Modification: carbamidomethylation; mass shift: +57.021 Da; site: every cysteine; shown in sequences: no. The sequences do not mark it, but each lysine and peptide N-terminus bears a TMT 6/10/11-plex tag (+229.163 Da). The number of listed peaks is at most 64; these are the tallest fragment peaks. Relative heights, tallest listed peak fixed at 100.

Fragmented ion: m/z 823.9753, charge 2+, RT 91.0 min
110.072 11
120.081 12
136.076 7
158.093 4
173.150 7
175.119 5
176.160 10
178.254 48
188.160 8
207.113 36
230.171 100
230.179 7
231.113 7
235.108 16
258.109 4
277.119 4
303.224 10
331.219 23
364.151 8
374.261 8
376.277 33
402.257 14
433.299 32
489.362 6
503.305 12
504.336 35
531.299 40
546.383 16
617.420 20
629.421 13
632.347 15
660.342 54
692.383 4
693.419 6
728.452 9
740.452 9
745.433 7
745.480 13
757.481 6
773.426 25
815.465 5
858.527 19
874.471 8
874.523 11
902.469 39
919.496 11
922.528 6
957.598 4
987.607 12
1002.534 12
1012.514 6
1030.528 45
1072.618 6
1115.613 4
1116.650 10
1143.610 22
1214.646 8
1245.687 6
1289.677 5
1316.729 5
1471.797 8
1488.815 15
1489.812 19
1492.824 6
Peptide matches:
#1 TAEELEQLAGK 99%
Modifications: only the fixed ones | Molecular formula: C66[13C]8H125N15[15N]2O24 | Error: +4.1 ppm | Explained intensity: 65% | Bond coverage: 10 of 10 | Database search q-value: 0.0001 | Protein: Methyl-accepting chemotaxis sensory transducer with Cache sensor (Dhaf_1328, B8G266) | Residues: 638-648 | Neutral mass: 1645.936 Da | Residues whose order the peaks leave open: none
Ion assignments: 230.171 [tag ion], 258.109 [internal-EQ], 303.224 [a1], 331.219 [b1], 374.261 [a2], 376.277 [y1], 402.257 [b2], 433.299 [y2], 503.305 [a3], 504.336 [y3], 531.299 [b3], 617.420 [y4], 632.347 [a4], 660.342 [b4], 728.452 [y5-NH3], 745.433 [a5], 745.480 [y5], 773.426 [b5], 815.465 [precursor-NH3++], 874.471 [a6], 874.523 [y6], 902.469 [b6], 987.607 [y7], 1002.534 [a7], 1012.514 [b7-H2O], 1030.528 [b7], 1115.613 [a8], 1116.650 [y8], 1143.610 [b8], 1214.646 [b9], 1245.687 [y9], 1316.729 [y10]

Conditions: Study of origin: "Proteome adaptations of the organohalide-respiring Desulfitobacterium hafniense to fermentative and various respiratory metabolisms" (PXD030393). Taxonomy: Desulfitobacterium hafniense DCB-2. Protein cleavage by trypsin. For these measurements the instrument was Orbitrap Fusion Lumos and fragmentation was done by HCD.